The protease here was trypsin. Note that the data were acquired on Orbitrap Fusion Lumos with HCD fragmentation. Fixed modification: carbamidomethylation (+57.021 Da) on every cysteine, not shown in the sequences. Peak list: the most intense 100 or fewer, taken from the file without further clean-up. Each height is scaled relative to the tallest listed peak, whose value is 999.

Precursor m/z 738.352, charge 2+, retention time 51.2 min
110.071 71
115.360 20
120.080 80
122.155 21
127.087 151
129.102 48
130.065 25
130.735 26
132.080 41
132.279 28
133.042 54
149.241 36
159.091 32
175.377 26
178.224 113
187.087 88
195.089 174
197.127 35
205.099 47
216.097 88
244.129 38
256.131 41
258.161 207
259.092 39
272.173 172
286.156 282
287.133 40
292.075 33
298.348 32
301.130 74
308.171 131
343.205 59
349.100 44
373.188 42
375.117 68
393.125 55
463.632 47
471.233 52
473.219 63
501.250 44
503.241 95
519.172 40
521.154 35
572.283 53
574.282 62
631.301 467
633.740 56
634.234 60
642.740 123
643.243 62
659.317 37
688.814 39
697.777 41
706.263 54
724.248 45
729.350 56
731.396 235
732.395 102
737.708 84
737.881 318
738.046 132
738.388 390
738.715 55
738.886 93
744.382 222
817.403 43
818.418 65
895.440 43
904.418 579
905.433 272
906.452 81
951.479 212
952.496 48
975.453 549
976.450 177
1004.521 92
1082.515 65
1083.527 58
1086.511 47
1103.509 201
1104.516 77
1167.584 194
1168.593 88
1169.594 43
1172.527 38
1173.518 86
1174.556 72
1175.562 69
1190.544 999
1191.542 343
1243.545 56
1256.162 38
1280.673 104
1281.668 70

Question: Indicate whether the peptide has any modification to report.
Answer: The answer is no.

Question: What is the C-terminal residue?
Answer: R = arginine.

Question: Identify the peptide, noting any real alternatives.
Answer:
  VWSQACLGACAPR, very high, 99%

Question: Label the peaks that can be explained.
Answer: 133.042 -> imm. C(cam) | 159.091 -> imm. W | 216.097 -> int(SQ) | 258.161 -> a2 | 272.173 -> y2 | 286.156 -> b2 | 287.133 -> int(SQA) | 343.205 -> y3 | 373.188 -> b3 | 473.219 -> int(WSQA) | 501.250 -> b4 | 503.241 -> y4 | 572.283 -> b5 | 574.282 -> y5 | 631.301 -> y6 | 688.814 -> y12²⁺ | 729.350 -> p-H2O²⁺ | 744.382 -> y7 | 904.418 -> y8 | 975.453 -> y9 | 976.450 -> y9 iso1 | 1103.509 -> y10 | 1104.516 -> y10 iso1 | 1172.527 -> y11-H2O | 1173.518 -> y11-NH3 | 1190.544 -> y11 | 1191.542 -> y11 iso1
Probable co-eluting peptide: MTCMGYPGTTLDK, 2+, precursor 737.83. Ions: 393.125 -> b3 | 731.396 -> y7 | 951.479 -> y9 | 1082.515 -> y10